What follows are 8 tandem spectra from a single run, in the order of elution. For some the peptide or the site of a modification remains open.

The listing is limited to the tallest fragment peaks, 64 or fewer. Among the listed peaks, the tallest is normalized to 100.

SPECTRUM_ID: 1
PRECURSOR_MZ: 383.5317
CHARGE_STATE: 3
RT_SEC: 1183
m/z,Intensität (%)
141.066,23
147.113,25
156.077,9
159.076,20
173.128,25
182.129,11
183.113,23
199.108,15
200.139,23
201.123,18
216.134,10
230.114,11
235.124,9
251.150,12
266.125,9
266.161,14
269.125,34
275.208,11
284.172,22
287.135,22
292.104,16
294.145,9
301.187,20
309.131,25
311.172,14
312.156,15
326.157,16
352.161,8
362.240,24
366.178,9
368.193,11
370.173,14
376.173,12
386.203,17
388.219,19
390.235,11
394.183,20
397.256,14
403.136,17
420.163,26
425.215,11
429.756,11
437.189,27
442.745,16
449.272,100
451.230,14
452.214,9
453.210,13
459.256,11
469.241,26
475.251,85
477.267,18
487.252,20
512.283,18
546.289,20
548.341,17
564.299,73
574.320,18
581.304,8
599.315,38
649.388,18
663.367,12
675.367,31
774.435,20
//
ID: (carb)-HQQLSDLHK
Est. probability: 0.85
Alternative assignments: none found
PTMs: carbamylation on the N-terminus; Molecular formula: C48H77N17O16; Calculated monoisotopic mass: 1147.5734 Da; Precursor neutral mass: 1147.573 Da; Order not fixed by the main ion series: H1-Q2
Ions assigned:
| m/z | ion |
|---|---|
| 147.113 | y1 |
| 266.161 | y2-H2O |
| 284.172 | y2 |
| 292.104 | b2-NH3 |
| 309.131 | b2 |
| 397.256 | y3 |
| 420.163 | b3-NH3 |
| 437.189 | b3 |
| 512.283 | y4 |
| 581.304 | y5-H2O |
| 599.315 | y5 |

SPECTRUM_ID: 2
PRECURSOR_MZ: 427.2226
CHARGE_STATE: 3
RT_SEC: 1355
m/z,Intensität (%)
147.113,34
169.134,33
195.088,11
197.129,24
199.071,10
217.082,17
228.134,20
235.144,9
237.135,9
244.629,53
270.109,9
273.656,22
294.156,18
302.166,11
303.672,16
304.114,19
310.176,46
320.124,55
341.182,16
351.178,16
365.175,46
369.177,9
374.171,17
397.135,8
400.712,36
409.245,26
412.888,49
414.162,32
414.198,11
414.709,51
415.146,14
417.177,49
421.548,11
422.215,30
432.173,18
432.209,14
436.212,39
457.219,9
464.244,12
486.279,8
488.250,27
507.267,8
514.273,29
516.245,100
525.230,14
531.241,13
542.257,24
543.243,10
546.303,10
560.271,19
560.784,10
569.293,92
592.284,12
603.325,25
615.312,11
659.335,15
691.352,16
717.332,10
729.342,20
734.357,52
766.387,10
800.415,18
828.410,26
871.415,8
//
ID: (carb)-VGRGTYGHVYK
Est. probability: 0.75
Alternative assignments: none found
Precursor neutral mass: 1278.646 Da
Ions assigned:
| m/z | ion |
|---|---|
| 147.113 | y1 |
| 273.656 | y4²⁺ |
| 294.156 | int GHV |
| 302.166 | y5²⁺ |
| 310.176 | y2 |
| 409.245 | y3 |
| 421.548 | p-NH3³⁺ |
| 436.212 | b8²⁺ |
| 457.219 | int YGHV |
| 486.279 | a5 |
| 514.273 | b5 |
| 546.303 | y4 |
| 560.784 | y10-NH3²⁺ |
| 569.293 | y10²⁺ |
| 603.325 | y5 |
| 717.332 | b7-NH3 |
| 734.357 | b7 |
| 766.387 | y6 |
| 871.415 | b8 |

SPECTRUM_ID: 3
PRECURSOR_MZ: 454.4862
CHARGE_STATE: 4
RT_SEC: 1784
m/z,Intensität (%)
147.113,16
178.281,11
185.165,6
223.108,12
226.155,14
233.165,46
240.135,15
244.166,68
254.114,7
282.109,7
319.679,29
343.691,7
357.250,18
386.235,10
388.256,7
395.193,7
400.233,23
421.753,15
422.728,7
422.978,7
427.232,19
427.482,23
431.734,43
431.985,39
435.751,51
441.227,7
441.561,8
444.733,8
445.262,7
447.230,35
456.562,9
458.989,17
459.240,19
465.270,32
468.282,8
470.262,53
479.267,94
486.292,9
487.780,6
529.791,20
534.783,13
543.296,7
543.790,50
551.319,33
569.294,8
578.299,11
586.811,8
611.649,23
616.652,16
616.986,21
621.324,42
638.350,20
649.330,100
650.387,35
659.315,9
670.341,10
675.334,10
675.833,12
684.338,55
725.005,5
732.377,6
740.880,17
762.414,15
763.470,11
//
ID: ERRPFLASEC(cam)T(-h2o)ELPK
Est. probability: 0.55
Alternative assignments: ERRPFLAS(-h2o)EC(cam)TELPK [0.15]; ERRPFLASE(-h2o)C(cam)TELPK [0.10]; ERRPFLASEC(cam)TE(-h2o)LPK [0.05]
Too few site-determining ions to place the modification firmly.
Precursor neutral mass: 1813.916 Da
Ions assigned (best match):
| m/z | ion |
|---|---|
| 147.113 | y1 |
| 226.155 | y2-H2O |
| 244.166 | y2 |
| 343.691 | b5²⁺ |
| 357.250 | y3 |
| 400.233 | b6²⁺ |
| 435.751 | b7²⁺ |
| 468.282 | y4-H2O |
| 470.262 | b8-H2O²⁺ |
| 479.267 | b8²⁺ |
| 486.292 | y4 |
| 534.783 | b9-H2O²⁺ |
| 543.790 | b9²⁺ |
| 551.319 | y5-H2O |

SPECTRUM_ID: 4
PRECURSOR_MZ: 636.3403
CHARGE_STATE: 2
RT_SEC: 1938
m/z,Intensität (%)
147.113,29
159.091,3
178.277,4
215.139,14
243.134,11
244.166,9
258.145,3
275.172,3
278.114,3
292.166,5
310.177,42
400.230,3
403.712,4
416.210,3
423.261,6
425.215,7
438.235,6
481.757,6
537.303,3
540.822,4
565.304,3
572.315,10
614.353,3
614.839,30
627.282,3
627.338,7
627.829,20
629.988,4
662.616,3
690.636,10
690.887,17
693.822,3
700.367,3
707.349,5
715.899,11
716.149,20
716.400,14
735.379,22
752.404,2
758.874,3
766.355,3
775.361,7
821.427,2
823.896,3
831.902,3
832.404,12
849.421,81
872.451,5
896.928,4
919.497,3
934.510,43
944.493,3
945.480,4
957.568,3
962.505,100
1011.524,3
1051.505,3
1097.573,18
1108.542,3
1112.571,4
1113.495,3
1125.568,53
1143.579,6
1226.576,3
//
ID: (carb)-VTRTAYNLYK
Est. probability: 0.85
Alternative assignments: none found
PTMs: carbamylation on the N-terminus; Molecular formula: C57H90N16O17; Calculated monoisotopic mass: 1270.6670 Da; Organism: Homo sapiens; Precursor neutral mass: 1270.666 Da; Order not fixed by the main ion series: T2-R3, T4-A5
Ions assigned:
| m/z | ion |
|---|---|
| 147.113 | y1 |
| 278.114 | int YN |
| 292.166 | y2-H2O |
| 310.177 | y2 |
| 400.230 | b3 |
| 416.210 | b7-H2O²⁺ |
| 423.261 | y3 |
| 425.215 | b7²⁺ |
| 481.757 | b8²⁺ |
| 537.303 | y4 |
| 565.304 | y9²⁺ |
| 572.315 | b5 |
| 627.338 | p-H2O²⁺ |
| 627.829 | p-NH3²⁺ |
| 700.367 | y5 |
| 735.379 | b6 |
| 821.427 | a7 |
| 849.421 | b7 |
| 872.451 | y7 |
| 934.510 | a8 |
| 944.493 | b8-H2O |
| 945.480 | b8-NH3 |
| 962.505 | b8 |
| 1011.524 | y8-NH3 |
| 1097.573 | a9 |
| 1108.542 | b9-NH3 |
| 1112.571 | y9-NH3 |
| 1125.568 | b9 |

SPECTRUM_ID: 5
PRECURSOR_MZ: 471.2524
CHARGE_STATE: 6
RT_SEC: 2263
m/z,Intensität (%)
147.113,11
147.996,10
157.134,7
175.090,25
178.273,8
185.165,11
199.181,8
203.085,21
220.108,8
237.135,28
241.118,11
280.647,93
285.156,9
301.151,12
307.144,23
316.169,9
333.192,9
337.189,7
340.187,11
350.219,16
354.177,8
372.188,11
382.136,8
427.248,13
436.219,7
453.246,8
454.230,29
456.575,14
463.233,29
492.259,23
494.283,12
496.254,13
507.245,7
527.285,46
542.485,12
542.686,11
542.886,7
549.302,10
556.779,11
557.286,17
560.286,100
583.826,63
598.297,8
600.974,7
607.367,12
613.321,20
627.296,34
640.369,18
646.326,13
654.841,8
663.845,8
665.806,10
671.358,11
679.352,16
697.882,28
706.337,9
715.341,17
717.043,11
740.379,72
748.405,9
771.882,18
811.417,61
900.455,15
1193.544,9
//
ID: IVHSSMTRAIETTDIISRHLPGVC(cam)K via the M+1 peak
Est. probability: 0.99
Alternative assignments: none found
PTMs: carbamidomethylation on C24; Molecular formula: C120H205N37O37S2; Calculated monoisotopic mass: 2820.4739 Da; Organism: Homo sapiens; Precursor neutral mass: 2821.471 Da (M+1 peak); Order not fixed by the main ion series: I1-H3, S4-A9, I10-E11, S17-R18, G22-V23
Ions assigned:
| m/z | ion |
|---|---|
| 147.113 | y1 |
| 185.165 | a2 |
| 237.135 | int VH |
| 280.647 | y5²⁺ |
| 307.144 | y2 |
| 337.189 | y6²⁺ |
| 350.219 | b3 |
| 427.248 | y11³⁺ |
| 463.233 | y4 |
| 492.259 | b9²⁺ |
| 494.283 | int ISRH |
| 527.285 | y9²⁺ |
| 560.286 | y5 |
| 583.826 | y10²⁺ |
| 613.321 | b11²⁺ |
| 640.369 | y11²⁺ |
| 654.841 | b12-H2O²⁺ |
| 663.845 | b12²⁺ |
| 671.358 | b18³⁺ |
| 697.882 | y12²⁺ |
| 717.043 | b19³⁺ |
| 748.405 | y13²⁺ |
| 771.882 | b14²⁺ |

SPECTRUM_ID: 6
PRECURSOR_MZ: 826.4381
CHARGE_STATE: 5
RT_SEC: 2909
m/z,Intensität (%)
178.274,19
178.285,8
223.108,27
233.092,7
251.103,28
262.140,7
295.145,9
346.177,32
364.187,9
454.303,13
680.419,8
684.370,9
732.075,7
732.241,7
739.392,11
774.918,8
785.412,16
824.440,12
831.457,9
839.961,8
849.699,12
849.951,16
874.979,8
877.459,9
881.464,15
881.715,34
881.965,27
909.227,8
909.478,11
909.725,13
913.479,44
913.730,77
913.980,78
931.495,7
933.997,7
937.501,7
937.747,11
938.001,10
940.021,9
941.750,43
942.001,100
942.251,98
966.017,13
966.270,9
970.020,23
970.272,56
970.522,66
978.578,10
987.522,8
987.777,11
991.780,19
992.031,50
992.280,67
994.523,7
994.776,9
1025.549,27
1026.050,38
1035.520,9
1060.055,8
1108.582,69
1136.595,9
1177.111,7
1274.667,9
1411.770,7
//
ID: YSILQQTPRSPGLFSVHPSTGVITTVSHYLDREVVDK via the M+1 peak
Est. probability: 0.90
Alternative assignments: none found
PTMs: none; Molecular formula: C185H292N50O57; Calculated monoisotopic mass: 4126.1487 Da; Organism: Homo sapiens; Precursor neutral mass: 4127.154 Da (M+1 peak); Order not fixed by the main ion series: Y1-S2, L4-P8, R9-H17, S19-T20, I23-H28, Y29-V35, D36-K37
Ions assigned:
| m/z | ion |
|---|---|
| 223.108 | a2 |
| 233.092 | b2-H2O |
| 251.103 | b2 |
| 262.140 | y2 |
| 346.177 | b3-H2O |
| 364.187 | b3 |
| 739.392 | y20³⁺ |
| 913.479 | b8-H2O |
| 931.495 | b8 |
| 937.501 | y16²⁺ |
| 938.001 | y16²⁺+i |
| 966.017 | y17²⁺ |
| 1060.055 | y19²⁺ |
| 1108.582 | y20²⁺ |
| 1136.595 | y9 |
| 1177.111 | b22²⁺ |

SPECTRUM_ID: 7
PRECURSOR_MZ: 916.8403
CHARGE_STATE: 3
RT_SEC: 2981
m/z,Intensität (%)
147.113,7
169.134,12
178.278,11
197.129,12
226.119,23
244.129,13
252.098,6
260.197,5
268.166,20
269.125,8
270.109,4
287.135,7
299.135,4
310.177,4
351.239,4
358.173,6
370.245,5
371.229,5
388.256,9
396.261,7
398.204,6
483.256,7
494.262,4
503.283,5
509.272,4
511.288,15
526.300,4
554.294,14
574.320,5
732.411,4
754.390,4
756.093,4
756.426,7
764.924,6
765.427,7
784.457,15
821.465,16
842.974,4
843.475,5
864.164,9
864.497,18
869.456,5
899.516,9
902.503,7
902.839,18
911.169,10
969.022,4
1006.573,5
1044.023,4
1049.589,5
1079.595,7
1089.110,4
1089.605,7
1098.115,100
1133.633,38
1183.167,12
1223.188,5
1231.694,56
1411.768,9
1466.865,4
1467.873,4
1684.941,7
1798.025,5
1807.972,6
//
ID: (carb)-DKPVAPSNVLSMAQLRTLPLADQIK
Est. probability: 0.85
Alternative assignments: none found
PTMs: carbamylation on the N-terminus; Molecular formula: C120H206N34O37S; Calculated monoisotopic mass: 2747.5004 Da; Precursor neutral mass: 2747.499 Da; Order not fixed by the main ion series: S7-V9, S11-M12, A13-L18, P19-L20
Ions assigned:
| m/z | ion |
|---|---|
| 147.113 | y1 |
| 169.134 | int PV-CO |
| 197.129 | int PV |
| 260.197 | y2 |
| 268.166 | int PVA |
| 269.125 | b2-H2O |
| 270.109 | b2-NH3 |
| 287.135 | b2 |
| 299.135 | int PSN |
| 370.245 | y3-H2O |
| 371.229 | y3-NH3 |
| 388.256 | y3 |
| 396.261 | int KPVA |
| 398.204 | int PSNV |
| 483.256 | b4 |
| 503.283 | y4 |
| 511.288 | int PSNVL |
| 526.300 | a5 |
| 554.294 | b5 |
| 574.320 | y5 |
| 784.457 | y7 |
| 821.465 | y23³⁺ |
| 842.974 | y15²⁺ |
| 843.475 | y15²⁺+i |
| 864.164 | y24³⁺ |
| 864.497 | y24³⁺+i |
| 899.516 | y16²⁺ |
| 911.169 | p-NH3³⁺ |
| 1049.589 | y19²⁺ |
| 1079.595 | b20-NH3²⁺ |
| 1089.110 | y20-H2O²⁺ |
| 1089.605 | y20-NH3²⁺ |
| 1098.115 | y20²⁺ |
| 1133.633 | y21²⁺ |
| 1183.167 | y22²⁺ |
| 1223.188 | y23-NH3²⁺ |
| 1231.694 | y23²⁺ |
| 1466.865 | y13 |
| 1467.873 | y13+i |
| 1684.941 | y15 |
| 1798.025 | y16 |

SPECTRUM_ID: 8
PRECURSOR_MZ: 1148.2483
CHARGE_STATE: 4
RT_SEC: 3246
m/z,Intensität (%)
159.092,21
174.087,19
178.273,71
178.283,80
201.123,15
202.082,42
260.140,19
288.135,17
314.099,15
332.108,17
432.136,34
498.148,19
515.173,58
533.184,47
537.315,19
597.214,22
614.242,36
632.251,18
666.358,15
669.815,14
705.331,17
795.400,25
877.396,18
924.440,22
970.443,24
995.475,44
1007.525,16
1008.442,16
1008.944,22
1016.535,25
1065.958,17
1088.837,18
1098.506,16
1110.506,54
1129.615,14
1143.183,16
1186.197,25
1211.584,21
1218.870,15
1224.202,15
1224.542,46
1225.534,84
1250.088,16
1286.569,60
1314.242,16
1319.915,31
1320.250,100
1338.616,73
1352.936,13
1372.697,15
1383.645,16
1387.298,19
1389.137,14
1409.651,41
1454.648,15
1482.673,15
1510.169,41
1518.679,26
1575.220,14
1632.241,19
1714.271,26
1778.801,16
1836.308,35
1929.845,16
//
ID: NSDDTVTWDEYN(deam)IQMYDRVIDFDENTALDDAEEESFRK
Est. probability: 0.85
Alternative assignments: none found
PTMs: deamidation on N12; Molecular formula: C196H285N49O77S; Calculated monoisotopic mass: 4588.9613 Da; Organism: Homo sapiens; Precursor neutral mass: 4588.964 Da; Order not fixed by the main ion series: N1-S2, Y16-D17, R18-I20, F22-D23, E24-T26, S35-K38
Ions assigned:
| m/z | ion |
|---|---|
| 159.092 | W immonium |
| 174.087 | a2 |
| 201.123 | int TV |
| 202.082 | b2 |
| 260.140 | int TW-CO |
| 288.135 | int TW |
| 314.099 | int DDT-H2O |
| 332.108 | int DDT |
| 432.136 | b4 |
| 515.173 | b5-H2O |
| 533.184 | b5 |
| 537.315 | y4 |
| 614.242 | b6-H2O |
| 632.251 | b6 |
| 666.358 | y5 |
| 669.815 | y11²⁺ |
| 705.331 | y12²⁺ |
| 795.400 | y6 |
| 877.396 | y15²⁺ |
| 924.440 | y7 |
| 995.475 | y8 |
| 1008.442 | y17²⁺ |
| 1008.944 | y17²⁺+i |
| 1065.958 | y18²⁺ |
| 1088.837 | y27³⁺ |
| 1110.506 | y9 |
| 1143.183 | y28³⁺ |
| 1186.197 | y29³⁺ |
| 1224.542 | y30³⁺ |
| 1225.534 | y10 |
| 1250.088 | y21²⁺ |
| 1286.569 | y31³⁺ |
| 1320.250 | y32³⁺ |
| 1338.616 | y11 |
| 1389.137 | y23²⁺ |
| 1409.651 | y12 |
| 1454.648 | y24²⁺ |
| 1510.169 | y25-NH3²⁺ |
| 1518.679 | y25²⁺ |
| 1575.220 | y26²⁺ |
| 1714.271 | y28²⁺ |
| 1778.801 | y29²⁺ |
| 1836.308 | y30²⁺ |

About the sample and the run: The study covers Homo sapiens and Mus musculus. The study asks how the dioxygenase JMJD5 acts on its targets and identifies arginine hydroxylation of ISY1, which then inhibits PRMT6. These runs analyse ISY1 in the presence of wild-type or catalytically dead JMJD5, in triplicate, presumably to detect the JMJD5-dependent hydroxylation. The sample: genotype: JMJD5 catalytically dead mutant. Protease for the digest: trypsin. Mass spectrometer Orbitrap Fusion Lumos, fragmentation HCD.